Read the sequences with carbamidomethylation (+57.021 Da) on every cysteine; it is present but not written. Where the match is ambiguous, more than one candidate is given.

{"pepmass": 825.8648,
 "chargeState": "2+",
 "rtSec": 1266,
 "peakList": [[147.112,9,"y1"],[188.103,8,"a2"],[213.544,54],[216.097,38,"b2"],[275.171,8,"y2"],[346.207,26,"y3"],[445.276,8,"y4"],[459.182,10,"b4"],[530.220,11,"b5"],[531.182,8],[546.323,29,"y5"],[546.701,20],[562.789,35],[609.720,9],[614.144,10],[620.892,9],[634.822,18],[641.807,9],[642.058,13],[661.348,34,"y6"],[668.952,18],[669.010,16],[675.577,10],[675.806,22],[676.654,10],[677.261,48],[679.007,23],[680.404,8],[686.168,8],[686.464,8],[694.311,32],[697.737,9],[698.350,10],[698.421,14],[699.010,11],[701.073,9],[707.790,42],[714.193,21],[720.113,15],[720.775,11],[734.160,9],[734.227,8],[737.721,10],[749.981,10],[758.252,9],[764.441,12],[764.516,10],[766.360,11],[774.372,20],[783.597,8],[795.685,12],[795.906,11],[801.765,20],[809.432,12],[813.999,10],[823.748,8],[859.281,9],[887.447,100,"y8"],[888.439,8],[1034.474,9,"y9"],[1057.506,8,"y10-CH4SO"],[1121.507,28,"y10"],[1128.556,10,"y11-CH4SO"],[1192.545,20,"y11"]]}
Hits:
#1 NTDQASM(+15.99)PEN(+0.98)TVAQK: firm, 99%
PTMs: oxidation on M7 and deamidation on N10
Calculated mass: 1649.7203 Da
Explained intensity: 33%
Backbone bonds with an ion: 11 of 14
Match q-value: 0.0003
From protein: Myosin-10 (Myh10, Q61879)
Residues whose order the peaks leave open: N1-T2, D3-Q4, P8-E9

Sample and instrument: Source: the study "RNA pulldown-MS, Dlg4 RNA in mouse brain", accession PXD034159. Sample: Mus musculus. Sample details: material: brain lysate; extract: RNA pulldown eluate (biotin elution). For digestion, trypsin was used. Spectra from Q Exactive HF.